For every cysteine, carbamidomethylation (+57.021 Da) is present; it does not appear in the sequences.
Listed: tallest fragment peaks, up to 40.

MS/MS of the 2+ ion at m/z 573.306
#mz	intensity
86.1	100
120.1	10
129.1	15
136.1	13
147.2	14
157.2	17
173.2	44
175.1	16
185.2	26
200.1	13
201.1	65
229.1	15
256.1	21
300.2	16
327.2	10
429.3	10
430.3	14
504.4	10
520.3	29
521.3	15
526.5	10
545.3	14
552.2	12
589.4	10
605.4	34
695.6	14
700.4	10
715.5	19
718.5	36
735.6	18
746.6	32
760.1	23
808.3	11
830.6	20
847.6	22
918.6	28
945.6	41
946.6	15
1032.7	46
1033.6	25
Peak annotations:
- 147.2: y1
- 173.2: a2
- 201.1: b2
- 430.3: y4
- 545.3: y5
- 715.5: y7
- 830.6: y8
- 945.6: y9
- 946.6: y9 isotope
- 1032.7: y10
- 1033.6: y10 isotope
Peptide: LSDDGLDALVK
Estimated confidence: high
Modifications: none | Elemental formula: C49H84N12O19 | Share of listed intensity explained: 35% | Protein match: Replication factor C, subunit 5, putative (TGME49_213000, S8FBY4) | Residues: 224-234 | Protein's organism: Toxoplasma gondii | Residues the ladder does not order: G5-L6, A8-V10

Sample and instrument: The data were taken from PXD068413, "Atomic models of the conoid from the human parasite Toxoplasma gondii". Taxon: Toxoplasma gondii. Protein digestion was performed with trypsin. The instrument used was Orbitrap Eclipse. Low-resolution MS/MS; allow 0.5 m/z on fragment masses.